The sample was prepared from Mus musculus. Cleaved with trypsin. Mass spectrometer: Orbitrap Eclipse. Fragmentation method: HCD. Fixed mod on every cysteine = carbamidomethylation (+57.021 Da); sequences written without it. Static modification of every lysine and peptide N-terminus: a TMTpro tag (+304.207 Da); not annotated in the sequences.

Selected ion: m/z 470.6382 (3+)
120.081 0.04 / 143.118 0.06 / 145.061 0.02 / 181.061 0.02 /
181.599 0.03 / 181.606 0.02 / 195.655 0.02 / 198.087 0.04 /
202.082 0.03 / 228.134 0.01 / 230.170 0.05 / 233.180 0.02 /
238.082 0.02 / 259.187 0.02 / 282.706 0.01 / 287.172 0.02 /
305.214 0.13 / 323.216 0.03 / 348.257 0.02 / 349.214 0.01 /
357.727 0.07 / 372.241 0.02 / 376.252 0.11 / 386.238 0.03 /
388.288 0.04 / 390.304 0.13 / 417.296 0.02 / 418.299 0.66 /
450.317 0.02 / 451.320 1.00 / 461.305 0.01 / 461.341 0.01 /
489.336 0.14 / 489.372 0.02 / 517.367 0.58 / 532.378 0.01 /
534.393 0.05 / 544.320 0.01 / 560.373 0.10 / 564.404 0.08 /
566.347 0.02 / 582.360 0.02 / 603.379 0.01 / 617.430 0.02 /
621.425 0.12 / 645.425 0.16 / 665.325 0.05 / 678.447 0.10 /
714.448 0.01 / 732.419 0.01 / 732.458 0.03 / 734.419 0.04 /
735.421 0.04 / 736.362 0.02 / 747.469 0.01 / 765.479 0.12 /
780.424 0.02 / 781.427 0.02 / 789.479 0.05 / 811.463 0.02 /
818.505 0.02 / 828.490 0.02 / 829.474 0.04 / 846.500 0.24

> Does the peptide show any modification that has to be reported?
Negative.

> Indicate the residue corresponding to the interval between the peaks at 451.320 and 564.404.
A gap of 113.084 fits leucine or isoleucine (L/I), residue mass 113.084.

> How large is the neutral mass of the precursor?
Subtract 1.00728 from the m/z and multiply the result by 3: 1408.893 Da.

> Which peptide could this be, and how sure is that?
IVQSGGIK 0.99

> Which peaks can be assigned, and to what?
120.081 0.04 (none) / 143.118 0.06 (none) / 145.061 0.02 (int. SG) / 181.061 0.02 (none) /
181.599 0.03 (none) / 181.606 0.02 (none) / 195.655 0.02 (none) / 198.087 0.04 (none) /
202.082 0.03 (int. SGG) / 228.134 0.01 (int. VQ) / 230.170 0.05 (none) / 233.180 0.02 (none) /
238.082 0.02 (none) / 259.187 0.02 (none) / 282.706 0.01 (y2++) / 287.172 0.02 (none) /
305.214 0.13 (tag ion) / 323.216 0.03 (none) / 348.257 0.02 (none) / 349.214 0.01 (none) /
357.727 0.07 (none) / 372.241 0.02 (none) / 376.252 0.11 (none) / 386.238 0.03 (none) /
388.288 0.04 (none) / 390.304 0.13 (a1+) / 417.296 0.02 (none) / 418.299 0.66 (b1+) /
450.317 0.02 (none) / 451.320 1.00 (y1+) / 461.305 0.01 (none) / 461.341 0.01 (none) /
489.336 0.14 (none) / 489.372 0.02 (a2+) / 517.367 0.58 (b2+) / 532.378 0.01 (none) /
534.393 0.05 (none) / 544.320 0.01 (none) / 560.373 0.10 (none) / 564.404 0.08 (y2+) /
566.347 0.02 (none) / 582.360 0.02 (none) / 603.379 0.01 (none) / 617.430 0.02 (a3+) /
621.425 0.12 (y3+) / 645.425 0.16 (b3+) / 665.325 0.05 (none) / 678.447 0.10 (y4+) /
714.448 0.01 (b4-H2O+) / 732.419 0.01 (none) / 732.458 0.03 (b4+) / 734.419 0.04 (none) /
735.421 0.04 (none) / 736.362 0.02 (none) / 747.469 0.01 (y5-H2O+) / 765.479 0.12 (y5+) /
780.424 0.02 (none) / 781.427 0.02 (none) / 789.479 0.05 (b5+) / 811.463 0.02 (none) /
818.505 0.02 (a6+) / 828.490 0.02 (b6-H2O+) / 829.474 0.04 (b6-NH3+) / 846.500 0.24 (b6+)

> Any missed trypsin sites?
No.

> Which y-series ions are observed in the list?
y1, y2, y3, y4 and y5.